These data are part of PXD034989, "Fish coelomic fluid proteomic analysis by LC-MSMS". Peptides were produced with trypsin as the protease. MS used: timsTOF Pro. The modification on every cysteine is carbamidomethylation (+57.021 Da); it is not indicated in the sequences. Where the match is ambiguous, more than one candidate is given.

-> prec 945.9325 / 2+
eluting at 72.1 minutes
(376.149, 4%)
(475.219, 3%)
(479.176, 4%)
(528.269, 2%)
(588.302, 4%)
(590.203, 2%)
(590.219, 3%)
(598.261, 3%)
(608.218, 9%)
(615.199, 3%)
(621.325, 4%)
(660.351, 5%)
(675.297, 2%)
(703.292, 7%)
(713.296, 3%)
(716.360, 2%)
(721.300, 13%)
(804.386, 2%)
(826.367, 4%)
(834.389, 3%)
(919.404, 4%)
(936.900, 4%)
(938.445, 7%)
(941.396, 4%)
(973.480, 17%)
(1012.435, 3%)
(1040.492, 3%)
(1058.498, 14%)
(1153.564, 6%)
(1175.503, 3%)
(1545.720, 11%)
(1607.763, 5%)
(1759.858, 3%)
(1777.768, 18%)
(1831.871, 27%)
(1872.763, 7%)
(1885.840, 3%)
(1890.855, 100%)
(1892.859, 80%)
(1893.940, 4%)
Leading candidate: IPYDVQYADIDYMER
Confidence: highly likely
Formula: C85H123N19O28S
Calculated monoisotopic mass: 1889.8506 Da
Explained intensity: 35%
Bonds covered: 8 of 14
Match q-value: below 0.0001
Peak assignments: b5 at 588.302 | y4 at 598.261 | y5 at 713.296 | b6 at 716.360 | y6 at 826.367 | y7 at 941.396 | y8 at 1012.435 | y9 at 1175.503 | y14 at 1777.768 | parent at 1890.855